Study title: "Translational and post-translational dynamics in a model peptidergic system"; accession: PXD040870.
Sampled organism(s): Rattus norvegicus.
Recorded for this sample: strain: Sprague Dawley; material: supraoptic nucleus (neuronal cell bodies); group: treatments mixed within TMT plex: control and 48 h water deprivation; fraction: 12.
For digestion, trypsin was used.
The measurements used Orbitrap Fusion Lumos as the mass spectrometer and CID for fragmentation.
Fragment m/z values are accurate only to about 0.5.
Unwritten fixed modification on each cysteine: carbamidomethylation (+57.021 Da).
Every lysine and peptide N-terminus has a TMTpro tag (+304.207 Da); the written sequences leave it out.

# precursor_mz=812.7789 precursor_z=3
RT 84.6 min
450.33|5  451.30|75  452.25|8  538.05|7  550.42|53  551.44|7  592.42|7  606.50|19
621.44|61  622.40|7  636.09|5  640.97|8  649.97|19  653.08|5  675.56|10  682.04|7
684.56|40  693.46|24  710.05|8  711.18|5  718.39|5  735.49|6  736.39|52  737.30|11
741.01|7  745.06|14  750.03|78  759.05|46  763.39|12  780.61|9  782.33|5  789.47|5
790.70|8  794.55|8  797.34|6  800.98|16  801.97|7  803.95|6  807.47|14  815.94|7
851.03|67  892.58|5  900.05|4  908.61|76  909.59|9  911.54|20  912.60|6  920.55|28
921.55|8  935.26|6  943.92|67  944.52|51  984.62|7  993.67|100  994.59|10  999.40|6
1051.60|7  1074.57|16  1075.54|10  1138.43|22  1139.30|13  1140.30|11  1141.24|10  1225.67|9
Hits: {"HLNLEYHSSMIADAVK": "99%"}
Molecular formula: C96[13C]14H176N24[15N]4O31S
Precursor mass error: +0.8 ppm
Share of listed intensity explained: 77%
Bond coverage: 12 of 15
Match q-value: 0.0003
Precursor neutral mass: 2435.315 Da
Order not fixed by the main ion series: H1-L4
Identified fragments:
450.33|5 [?]  451.30|75 [y1+]  452.25|8 [y1+ M+1]  538.05|7 [?]  550.42|53 [y2+]  551.44|7 [y2+ M+1]  592.42|7 [?]  606.50|19 [b7++]
621.44|61 [y3+]  622.40|7 [y3+ M+1]  636.09|5 [?]  640.97|8 [b8-H2O++]  649.97|19 [b8++]  653.08|5 [?]  675.56|10 [?]  682.04|7 [y10++]
684.56|40 [b9-H2O++]  693.46|24 [b9++]  710.05|8 [?]  711.18|5 [?]  718.39|5 [y4-H2O+]  735.49|6 [?]  736.39|52 [y4+]  737.30|11 [y4+ M+1]
741.01|7 [?]  745.06|14 [?]  750.03|78 [b10-H2O++]  759.05|46 [b10++]  763.39|12 [y11++]  780.61|9 [?]  782.33|5 [b4+]  789.47|5 [y5-H2O+]
790.70|8 [?]  794.55|8 [?]  797.34|6 [?]  800.98|16 [?]  801.97|7 [?]  803.95|6 [?]  807.47|14 [y5+]  815.94|7 [?]
851.03|67 [b12++]  892.58|5 [?]  900.05|4 [?]  908.61|76 [b13++]  909.59|9 [?]  911.54|20 [b5+]  912.60|6 [b5+ M+1]  920.55|28 [y6+]
921.55|8 [y6+ M+1]  935.26|6 [?]  943.92|67 [b14++]  944.52|51 [?]  984.62|7 [b15-H2O++]  993.67|100 [b15++]  994.59|10 [?]  999.40|6 [?]
1051.60|7 [y7+]  1074.57|16 [b6+]  1075.54|10 [b6+ M+1]  1138.43|22 [?]  1139.30|13 [?]  1140.30|11 [?]  1141.24|10 [?]  1225.67|9 [y9+]